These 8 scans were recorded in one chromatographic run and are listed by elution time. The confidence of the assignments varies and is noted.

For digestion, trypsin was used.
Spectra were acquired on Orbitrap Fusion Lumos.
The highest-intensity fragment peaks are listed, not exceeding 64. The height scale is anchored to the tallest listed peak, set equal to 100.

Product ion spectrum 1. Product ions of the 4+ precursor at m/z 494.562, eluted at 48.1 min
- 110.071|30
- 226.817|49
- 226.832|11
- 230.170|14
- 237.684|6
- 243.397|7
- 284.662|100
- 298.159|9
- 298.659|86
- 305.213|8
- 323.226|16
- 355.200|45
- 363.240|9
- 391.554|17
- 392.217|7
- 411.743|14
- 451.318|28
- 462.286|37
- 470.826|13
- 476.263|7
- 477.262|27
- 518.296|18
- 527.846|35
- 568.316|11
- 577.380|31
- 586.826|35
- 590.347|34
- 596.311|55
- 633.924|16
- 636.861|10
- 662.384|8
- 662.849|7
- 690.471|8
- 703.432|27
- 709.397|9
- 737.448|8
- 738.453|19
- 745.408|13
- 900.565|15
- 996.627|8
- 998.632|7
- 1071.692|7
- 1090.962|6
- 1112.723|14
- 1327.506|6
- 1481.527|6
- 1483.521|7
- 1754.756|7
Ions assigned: 451.318 -> y1+, 470.826 -> y3++, 527.846 -> y4++, 577.380 -> y5++, 633.924 -> y6++, 690.471 -> y7++, 596.311 -> b3+, 298.659 -> b3++, 709.397 -> b4+, 355.200 -> b4++, 411.743 -> b5++, 518.296 -> b7++, 568.316 -> a3+, 110.071 -> imm(H), 305.213 -> tag ion
Peptide call: (tmtpro)-D(-h2o)GHLIVNGK(tmtpro)K(tmtpro), 40%; or something unlisted, 60%

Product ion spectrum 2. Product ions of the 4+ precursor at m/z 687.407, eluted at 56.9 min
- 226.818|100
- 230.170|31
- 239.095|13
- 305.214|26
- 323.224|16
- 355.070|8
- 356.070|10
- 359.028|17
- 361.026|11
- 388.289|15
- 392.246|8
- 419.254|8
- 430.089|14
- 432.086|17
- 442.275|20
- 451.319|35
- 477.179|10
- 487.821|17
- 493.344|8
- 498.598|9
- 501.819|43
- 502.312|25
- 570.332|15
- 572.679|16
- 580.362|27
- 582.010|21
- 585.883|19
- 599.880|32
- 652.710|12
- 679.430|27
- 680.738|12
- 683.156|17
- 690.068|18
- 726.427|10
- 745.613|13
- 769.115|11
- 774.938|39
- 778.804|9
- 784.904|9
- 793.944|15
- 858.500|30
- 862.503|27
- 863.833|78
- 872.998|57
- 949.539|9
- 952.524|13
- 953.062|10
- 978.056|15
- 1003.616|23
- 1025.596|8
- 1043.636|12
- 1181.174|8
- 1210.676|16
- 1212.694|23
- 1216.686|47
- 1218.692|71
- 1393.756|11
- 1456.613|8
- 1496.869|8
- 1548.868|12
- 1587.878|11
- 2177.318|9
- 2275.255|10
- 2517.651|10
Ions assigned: none made
Peptide call: unidentified

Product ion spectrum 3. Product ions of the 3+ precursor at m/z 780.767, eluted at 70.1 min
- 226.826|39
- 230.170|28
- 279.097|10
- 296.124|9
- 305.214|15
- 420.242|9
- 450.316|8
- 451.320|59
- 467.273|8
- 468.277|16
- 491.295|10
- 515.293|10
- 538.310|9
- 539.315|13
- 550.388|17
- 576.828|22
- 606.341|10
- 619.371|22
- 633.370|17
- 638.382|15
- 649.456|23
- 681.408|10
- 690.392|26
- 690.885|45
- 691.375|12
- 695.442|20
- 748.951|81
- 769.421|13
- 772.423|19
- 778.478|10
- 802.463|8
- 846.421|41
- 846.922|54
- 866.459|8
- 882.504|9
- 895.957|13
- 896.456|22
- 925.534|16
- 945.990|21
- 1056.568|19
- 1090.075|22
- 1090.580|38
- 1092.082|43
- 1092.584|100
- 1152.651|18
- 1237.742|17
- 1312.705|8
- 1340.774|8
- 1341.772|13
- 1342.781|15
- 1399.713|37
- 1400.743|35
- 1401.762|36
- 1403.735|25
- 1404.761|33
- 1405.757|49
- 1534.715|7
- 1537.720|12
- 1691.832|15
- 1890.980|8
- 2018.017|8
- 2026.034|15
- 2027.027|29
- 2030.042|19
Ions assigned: 451.320 -> y1+, 550.388 -> y2+, 649.456 -> y3+, 491.295 -> b1+, 772.423 -> b4+, 515.293 -> b6++, 1691.832 -> b12+, 846.421 -> b12++, 895.957 -> b13++, 305.214 -> tag ion, 846.922 -> b12++ M+1, 896.456 -> b13++ M+1
Peptide call: (tmtpro)-WE(-h2o)GITRPYSAEDVVK(tmtpro), 30%; or (tmtpro)-WEGIT(-h2o)RPYSAEDVVK(tmtpro), 5%; or something unlisted, 65%
These differ only in where the modification sits.

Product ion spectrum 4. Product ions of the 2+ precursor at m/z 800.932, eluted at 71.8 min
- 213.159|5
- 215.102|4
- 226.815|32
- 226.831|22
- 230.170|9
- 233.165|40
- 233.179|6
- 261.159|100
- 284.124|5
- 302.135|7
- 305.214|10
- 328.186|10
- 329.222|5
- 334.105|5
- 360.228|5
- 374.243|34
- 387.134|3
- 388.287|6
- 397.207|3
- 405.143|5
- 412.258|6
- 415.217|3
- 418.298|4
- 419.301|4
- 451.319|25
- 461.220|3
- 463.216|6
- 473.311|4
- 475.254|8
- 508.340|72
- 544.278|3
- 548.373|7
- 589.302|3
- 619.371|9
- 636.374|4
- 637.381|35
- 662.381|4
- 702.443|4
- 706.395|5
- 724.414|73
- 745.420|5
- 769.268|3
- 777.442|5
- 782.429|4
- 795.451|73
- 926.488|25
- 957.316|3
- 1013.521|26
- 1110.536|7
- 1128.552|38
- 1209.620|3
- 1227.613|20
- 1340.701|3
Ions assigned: 451.319 -> y1+, 508.340 -> y2+, 637.381 -> y3+, 724.414 -> y4+, 795.451 -> y5+, 926.488 -> y6+, 1013.521 -> y7+, 1128.552 -> y8+, 1227.613 -> y9+, 1340.701 -> y10+, 261.159 -> b2+, 374.243 -> b3+, 473.311 -> b4+, 619.371 -> y3-H2O+, 777.442 -> y5-H2O+, 1110.536 -> y8-H2O+, 233.165 -> a2+, 213.159 -> int. IV, 215.102 -> int. VD, 284.124 -> int. VDS-H2O, 302.135 -> int. VDS, 328.186 -> int. IVD, 334.105 -> int. DSM, 360.228 -> int. FIV, 405.143 -> int. DSMA, 415.217 -> int. IVDS, 475.254 -> int. FIVD, 305.214 -> tag ion
Peptide call: LFIVDSMASEGK(tmtpro), 99%
Modifications: a TMTpro tag on K12; Calculated mass: 1599.8503 Da; Explained intensity: 81%; Bond coverage: 10 of 11

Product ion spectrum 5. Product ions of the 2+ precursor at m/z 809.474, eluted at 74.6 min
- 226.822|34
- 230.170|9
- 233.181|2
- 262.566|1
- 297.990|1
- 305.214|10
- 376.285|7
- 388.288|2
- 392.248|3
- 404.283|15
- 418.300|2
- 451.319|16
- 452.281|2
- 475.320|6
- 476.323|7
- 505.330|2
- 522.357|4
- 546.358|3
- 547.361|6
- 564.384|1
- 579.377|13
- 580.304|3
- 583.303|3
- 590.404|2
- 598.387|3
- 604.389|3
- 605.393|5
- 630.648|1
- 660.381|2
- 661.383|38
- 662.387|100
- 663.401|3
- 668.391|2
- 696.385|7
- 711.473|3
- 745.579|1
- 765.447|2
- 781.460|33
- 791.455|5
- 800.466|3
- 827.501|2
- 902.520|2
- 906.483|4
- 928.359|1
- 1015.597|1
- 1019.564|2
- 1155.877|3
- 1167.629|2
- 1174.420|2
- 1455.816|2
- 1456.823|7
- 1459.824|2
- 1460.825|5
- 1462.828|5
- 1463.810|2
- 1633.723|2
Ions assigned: 451.319 -> y1+, 598.387 -> y2+, 711.473 -> y3+, 392.248 -> b1+, 505.330 -> b2+, 663.401 -> b4+, 791.455 -> b5+, 906.483 -> b6+, 1019.564 -> b7+, 800.466 -> precursor-NH3++, 305.214 -> tag ion
Peptide call: (tmtpro)-SLSAQDLFK(tmtpro) isolated at M+1, 80%; or (tmtpro)-VASTTFQGAK(tmtpro), 15%
More than one peptide fits the precursor and some of the fragments.

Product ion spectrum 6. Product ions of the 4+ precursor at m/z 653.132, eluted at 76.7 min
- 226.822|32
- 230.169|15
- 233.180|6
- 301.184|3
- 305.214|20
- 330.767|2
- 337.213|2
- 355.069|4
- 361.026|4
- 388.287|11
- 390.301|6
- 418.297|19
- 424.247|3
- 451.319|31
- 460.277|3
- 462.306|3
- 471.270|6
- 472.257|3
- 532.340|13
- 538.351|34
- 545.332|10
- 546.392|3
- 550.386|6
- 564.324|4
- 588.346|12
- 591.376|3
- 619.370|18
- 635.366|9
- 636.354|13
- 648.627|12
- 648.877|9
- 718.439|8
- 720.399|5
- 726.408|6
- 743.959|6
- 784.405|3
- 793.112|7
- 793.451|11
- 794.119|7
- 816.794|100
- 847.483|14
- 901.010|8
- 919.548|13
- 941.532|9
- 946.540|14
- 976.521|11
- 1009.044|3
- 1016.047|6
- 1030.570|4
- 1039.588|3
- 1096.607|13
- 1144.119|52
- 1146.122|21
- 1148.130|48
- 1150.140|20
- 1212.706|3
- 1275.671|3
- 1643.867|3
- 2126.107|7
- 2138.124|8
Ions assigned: none made
Peptide call: none found

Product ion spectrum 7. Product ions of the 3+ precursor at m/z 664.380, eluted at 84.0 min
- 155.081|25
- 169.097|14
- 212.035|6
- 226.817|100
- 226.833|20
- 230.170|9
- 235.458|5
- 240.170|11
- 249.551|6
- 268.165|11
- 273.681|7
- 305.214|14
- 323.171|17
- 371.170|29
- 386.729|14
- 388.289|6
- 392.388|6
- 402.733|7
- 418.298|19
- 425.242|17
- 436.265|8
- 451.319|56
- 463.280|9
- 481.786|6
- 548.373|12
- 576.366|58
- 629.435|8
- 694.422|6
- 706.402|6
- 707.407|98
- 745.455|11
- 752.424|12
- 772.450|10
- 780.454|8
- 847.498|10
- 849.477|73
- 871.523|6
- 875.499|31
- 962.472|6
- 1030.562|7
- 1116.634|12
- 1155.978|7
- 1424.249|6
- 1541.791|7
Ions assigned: 451.319 -> y1+, 752.424 -> y4+, 849.477 -> y5+, 425.242 -> y5++, 481.786 -> y6++, 1116.634 -> y8+, 463.280 -> b2+, 576.366 -> b3+, 707.407 -> b4+, 875.499 -> b6+, 548.373 -> a3+, 847.498 -> a6+, 155.081 -> int. PG, 169.097 -> int. PA, 268.165 -> int. PGL, 323.171 -> int. PAPG, 305.214 -> tag ion
Peptide call: (tmtpro)-TGLMPAPGLPN(-nh3)GFK(tmtpro), 70%; or something unlisted, 30%

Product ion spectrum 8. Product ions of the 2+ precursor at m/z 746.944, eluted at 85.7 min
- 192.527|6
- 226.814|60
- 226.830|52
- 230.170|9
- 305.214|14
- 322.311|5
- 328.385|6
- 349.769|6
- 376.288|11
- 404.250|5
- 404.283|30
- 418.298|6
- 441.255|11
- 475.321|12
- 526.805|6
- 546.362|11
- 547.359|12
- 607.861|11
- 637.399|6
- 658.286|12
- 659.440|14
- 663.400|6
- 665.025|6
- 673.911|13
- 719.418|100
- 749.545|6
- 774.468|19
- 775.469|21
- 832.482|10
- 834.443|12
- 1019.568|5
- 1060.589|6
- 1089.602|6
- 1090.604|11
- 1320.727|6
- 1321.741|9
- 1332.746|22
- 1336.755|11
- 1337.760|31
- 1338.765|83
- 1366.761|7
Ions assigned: 719.418 -> y6+, 834.443 -> y7+, 1089.602 -> y10+, 404.283 -> b1+, 475.321 -> b2+, 659.440 -> b4+, 774.468 -> b5+, 607.861 -> b9++, 376.288 -> a1+, 441.255 -> int. GLNR, 305.214 -> tag ion
Peptide call: (tmtpro)-VAALN(deam)GLNRLF, 99%
Modifications: a TMTpro tag on the N-terminus and deamidation on N5; Calculated mass: 1491.8734 Da; Explained intensity: 35%; Bond coverage: 5 of 10